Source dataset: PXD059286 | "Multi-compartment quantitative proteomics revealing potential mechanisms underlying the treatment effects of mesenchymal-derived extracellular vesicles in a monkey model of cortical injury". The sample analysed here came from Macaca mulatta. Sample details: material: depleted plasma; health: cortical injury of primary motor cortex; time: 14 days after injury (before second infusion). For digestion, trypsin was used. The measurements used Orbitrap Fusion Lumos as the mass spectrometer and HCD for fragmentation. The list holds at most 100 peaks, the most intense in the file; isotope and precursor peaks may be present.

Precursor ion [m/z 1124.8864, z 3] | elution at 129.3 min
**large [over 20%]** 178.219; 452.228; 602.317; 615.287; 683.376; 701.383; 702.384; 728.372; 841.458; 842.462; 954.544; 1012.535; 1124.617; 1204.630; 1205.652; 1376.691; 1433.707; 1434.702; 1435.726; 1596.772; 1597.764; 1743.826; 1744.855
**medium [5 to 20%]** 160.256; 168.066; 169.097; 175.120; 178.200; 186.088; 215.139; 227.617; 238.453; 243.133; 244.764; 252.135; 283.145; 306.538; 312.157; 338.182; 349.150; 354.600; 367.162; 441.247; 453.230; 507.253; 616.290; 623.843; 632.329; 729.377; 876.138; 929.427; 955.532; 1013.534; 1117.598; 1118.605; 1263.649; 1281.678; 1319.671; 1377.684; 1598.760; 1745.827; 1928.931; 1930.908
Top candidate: IEGSSKVPVDPATYGQFYGGDSYIILYNYR [99%]
Monoisotopic mass: 3371.6350 Da | Intensity explained: 76% | Cleavages seen: 20 of 29 | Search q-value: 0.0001 | Precursor neutral mass: 3371.637 Da | Residues whose order the peaks leave open: I1-E2, G3-K6, P8-D10, P11-T13, G15-Q16
Peak identities: y_1 at 175.120 | y_2 at 338.182 | y_3 at 452.228 | y_4 at 615.287 | y_5 at 728.372 | y_6 at 841.458 | y_7 at 954.544 | y_8 at 1117.598 | y_9 at 1204.630 | y_10 at 1319.671 | y_11 at 1376.691 | y_12 at 1433.707 | y_13 at 1596.772 | y_14 at 1743.826 | y_16 at 1928.931 | b_2 at 243.133 | b_6 at 602.317 | b_7 at 701.383 | b_10 at 1012.535 | b_13 at 1281.678 | b_7-H2O at 683.376 | b_13-H2O at 1263.649 | b_13-H2O 2+ at 632.329 | a_2 at 215.139 | int PA at 169.097 | int GQ at 186.088 | int PVD at 312.157 | int YGQ at 349.150 | y_3 iso1 at 453.230 | y_4 iso1 at 616.290 | b_7 iso1 at 702.384 | y_5 iso1 at 729.377 | y_6 iso1 at 842.462 | b_10 iso1 at 1013.534 | y_8 iso1 at 1118.605 | y_11 iso1 at 1377.684 | y_12 iso1 at 1434.702 | y_13 iso1 at 1597.764 | y_13 iso2 at 1598.760